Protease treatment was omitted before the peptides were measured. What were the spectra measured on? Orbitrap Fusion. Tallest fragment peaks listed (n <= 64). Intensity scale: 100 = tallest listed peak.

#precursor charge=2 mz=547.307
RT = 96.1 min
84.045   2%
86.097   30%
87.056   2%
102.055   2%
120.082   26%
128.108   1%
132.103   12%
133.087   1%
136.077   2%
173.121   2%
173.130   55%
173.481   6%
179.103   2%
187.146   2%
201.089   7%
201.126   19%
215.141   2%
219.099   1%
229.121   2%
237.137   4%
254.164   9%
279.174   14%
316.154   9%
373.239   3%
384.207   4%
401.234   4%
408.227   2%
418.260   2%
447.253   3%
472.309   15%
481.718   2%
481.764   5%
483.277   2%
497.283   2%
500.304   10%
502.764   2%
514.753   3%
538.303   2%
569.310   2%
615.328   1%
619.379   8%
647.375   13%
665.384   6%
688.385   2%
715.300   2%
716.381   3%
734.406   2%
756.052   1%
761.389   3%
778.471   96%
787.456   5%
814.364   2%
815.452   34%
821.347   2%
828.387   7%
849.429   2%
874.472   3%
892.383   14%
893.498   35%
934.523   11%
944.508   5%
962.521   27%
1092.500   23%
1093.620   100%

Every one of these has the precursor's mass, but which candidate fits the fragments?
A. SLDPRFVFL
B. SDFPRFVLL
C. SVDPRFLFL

Choice A, SLDPRFVFL. Number of matched b and y ions: 13 for A, 4 for B and 6 for C.

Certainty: confident, 99%
Fragment ions: 1093.62 -> parent; 778.47 -> y6; 173.13 -> a2; 893.50 -> y7; 815.45 -> b7; 86.10 -> imm. L/I; 962.52 -> b8; 120.08 -> imm. F; 201.13 -> b2; 279.17 -> y2; 647.38 -> internal PRFVF; 132.10 -> y1; 934.52 -> a8; 500.30 -> internal PRFV; 254.16 -> internal PR; 316.15 -> b3; 944.51 -> b8-H2O; 481.76 -> b8 2+; 787.46 -> a7; 401.23 -> internal PRF; 716.38 -> b6; 447.25 -> y7 2+; 229.12 -> internal LD; 408.23 -> b7 2+; 688.39 -> a6; 538.30 -> parent-H2O 2+; 569.31 -> b5